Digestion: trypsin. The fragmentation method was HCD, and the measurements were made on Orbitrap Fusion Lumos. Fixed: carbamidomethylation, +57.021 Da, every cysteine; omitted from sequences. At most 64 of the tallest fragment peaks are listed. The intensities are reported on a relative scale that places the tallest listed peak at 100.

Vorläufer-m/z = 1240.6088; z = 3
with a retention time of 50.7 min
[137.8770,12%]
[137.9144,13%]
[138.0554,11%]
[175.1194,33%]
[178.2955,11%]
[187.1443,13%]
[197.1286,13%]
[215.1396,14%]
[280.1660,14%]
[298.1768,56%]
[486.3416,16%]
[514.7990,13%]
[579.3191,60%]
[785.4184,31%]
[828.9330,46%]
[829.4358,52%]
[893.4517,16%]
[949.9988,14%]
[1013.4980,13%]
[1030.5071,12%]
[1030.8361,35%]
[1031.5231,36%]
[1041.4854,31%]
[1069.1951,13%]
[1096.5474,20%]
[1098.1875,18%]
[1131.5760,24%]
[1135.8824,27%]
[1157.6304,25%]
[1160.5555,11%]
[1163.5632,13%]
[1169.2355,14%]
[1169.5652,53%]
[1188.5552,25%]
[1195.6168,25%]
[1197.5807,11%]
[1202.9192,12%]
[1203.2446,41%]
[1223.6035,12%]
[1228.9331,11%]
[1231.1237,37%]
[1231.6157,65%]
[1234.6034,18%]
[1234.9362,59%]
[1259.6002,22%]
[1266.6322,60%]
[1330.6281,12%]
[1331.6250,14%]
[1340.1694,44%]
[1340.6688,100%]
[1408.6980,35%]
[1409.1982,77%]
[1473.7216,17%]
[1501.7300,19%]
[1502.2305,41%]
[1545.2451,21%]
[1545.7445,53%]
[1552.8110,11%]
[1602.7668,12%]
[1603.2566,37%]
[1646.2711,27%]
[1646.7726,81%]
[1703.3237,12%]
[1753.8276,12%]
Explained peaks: 175.1194 -> y1; 486.3416 -> y4; 514.7990 -> y8²⁺; 1157.6304 -> y9; 579.3191 -> y9²⁺; 785.4184 -> y13²⁺; 828.9330 -> y14²⁺; 893.4517 -> y15²⁺; 949.9988 -> y16²⁺; 1031.5231 -> y17²⁺; 1131.5760 -> y19²⁺; 1231.1237 -> y21²⁺; 1266.6322 -> y22²⁺; 1340.1694 -> y23²⁺; 1408.6980 -> y24²⁺; 1501.7300 -> y26²⁺; 1545.2451 -> y27²⁺; 1602.7668 -> y28²⁺; 1646.2711 -> y29²⁺; 1169.2355 -> y31³⁺; 1202.9192 -> y32³⁺; 215.1396 -> b2; 1041.4854 -> b10; 1188.5552 -> b11; 1259.6002 -> b12; 1330.6281 -> b13; 1552.8110 -> y13-NH3; 197.1286 -> b2-H2O; 298.1768 -> b3-H2O; 187.1443 -> a2; 1013.4980 -> a10; 1160.5555 -> a11; 1234.6034 -> p-H2O³⁺; 1234.9362 -> p-NH3³⁺; 829.4358 -> y14²⁺ iso1; 1169.5652 -> y31³⁺ iso1; 1203.2446 -> y32³⁺ iso1; 1231.6157 -> y21²⁺ iso1; 1331.6250 -> b13 iso1; 1340.6688 -> y23²⁺ iso1; 1409.1982 -> y24²⁺ iso1; 1502.2305 -> y26²⁺ iso1; 1545.7445 -> y27²⁺ iso1; 1603.2566 -> y28²⁺ iso1; 1646.7726 -> y29²⁺ iso1
Interpretation: ITTLSDSGEHFAAQAEYLESP[Oxidation]AIDEREQEVLVR
Conf.: likely
Neutral mass: 3718.805 Da